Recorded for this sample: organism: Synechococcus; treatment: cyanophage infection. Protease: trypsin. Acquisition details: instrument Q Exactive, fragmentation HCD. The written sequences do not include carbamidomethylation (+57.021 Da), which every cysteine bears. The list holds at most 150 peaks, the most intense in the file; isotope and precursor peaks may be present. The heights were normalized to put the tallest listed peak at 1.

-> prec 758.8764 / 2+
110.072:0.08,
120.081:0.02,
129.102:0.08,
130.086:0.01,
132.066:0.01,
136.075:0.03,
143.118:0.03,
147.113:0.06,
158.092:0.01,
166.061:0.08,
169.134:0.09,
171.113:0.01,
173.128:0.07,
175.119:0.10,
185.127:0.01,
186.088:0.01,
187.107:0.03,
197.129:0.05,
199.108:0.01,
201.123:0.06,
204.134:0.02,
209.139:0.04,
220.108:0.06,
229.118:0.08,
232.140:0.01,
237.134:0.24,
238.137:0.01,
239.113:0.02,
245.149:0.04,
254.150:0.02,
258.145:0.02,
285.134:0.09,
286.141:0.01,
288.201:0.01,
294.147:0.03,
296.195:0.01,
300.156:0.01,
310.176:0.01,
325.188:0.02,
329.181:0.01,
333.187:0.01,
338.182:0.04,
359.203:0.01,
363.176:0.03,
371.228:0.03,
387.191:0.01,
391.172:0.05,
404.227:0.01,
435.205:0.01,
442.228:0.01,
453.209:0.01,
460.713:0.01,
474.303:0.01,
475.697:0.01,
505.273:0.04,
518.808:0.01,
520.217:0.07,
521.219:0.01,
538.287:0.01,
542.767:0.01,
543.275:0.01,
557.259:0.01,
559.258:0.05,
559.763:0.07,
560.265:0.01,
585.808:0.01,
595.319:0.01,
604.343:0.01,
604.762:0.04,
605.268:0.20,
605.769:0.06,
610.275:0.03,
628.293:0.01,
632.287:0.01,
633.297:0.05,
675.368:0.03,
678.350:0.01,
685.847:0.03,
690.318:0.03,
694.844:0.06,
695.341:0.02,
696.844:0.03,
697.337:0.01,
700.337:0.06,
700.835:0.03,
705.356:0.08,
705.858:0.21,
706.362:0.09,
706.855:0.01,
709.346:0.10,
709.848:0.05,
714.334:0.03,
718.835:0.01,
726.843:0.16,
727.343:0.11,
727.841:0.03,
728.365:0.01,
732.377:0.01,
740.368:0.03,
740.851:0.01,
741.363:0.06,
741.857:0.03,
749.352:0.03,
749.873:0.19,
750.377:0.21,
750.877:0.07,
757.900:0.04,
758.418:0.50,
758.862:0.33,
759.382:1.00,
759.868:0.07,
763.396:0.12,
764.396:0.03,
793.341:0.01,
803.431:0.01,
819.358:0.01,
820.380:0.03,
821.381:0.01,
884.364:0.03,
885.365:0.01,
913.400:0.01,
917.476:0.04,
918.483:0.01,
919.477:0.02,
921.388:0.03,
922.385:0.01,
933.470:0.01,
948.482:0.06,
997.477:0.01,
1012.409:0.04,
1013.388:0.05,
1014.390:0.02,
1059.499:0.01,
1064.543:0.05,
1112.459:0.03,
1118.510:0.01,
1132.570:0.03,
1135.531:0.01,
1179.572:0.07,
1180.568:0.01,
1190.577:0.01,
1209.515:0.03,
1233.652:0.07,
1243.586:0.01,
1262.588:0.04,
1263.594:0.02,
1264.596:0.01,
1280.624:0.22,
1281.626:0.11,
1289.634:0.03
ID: VHTDFNQAVTATGR, 99%
Chemical formula: C64H101N21O22 | Calculated mass: 1515.7430 Da | Mass error: -3.1 ppm | Explained intensity: 25% | Cleavages seen: 12 of 13 | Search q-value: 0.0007 | Measured neutral mass: 1515.738 Da | Residues the ladder does not order: Q7-A8
Peak labels:
m/z 237.134: b2
m/z 1280.624: y12
m/z 750.377: prec-H2O++ iso1
m/z 749.873: prec-H2O++
m/z 1281.626: y12 iso1
m/z 175.119: y1
m/z 709.346: y13++
m/z 110.072: imm(H)
m/z 750.877: prec-H2O++ iso2
m/z 1179.572: y11
m/z 700.337: y13-H2O++
m/z 709.848: y13++ iso1
m/z 1064.543: y10
m/z 917.476: y9
m/z 338.182: b3
m/z 505.273: y5
m/z 209.139: a2
m/z 700.835: y13-H2O++ iso1
m/z 120.081: imm(F)
m/z 435.205: b4-H2O
m/z 803.431: y8
m/z 453.209: b4
m/z 158.092: y1-NH3
m/z 333.187: y3
m/z 1180.568: y11 iso1
m/z 232.140: y2
m/z 604.343: y6
m/z 238.137: b2 iso1
m/z 918.483: y9 iso1
m/z 404.227: y4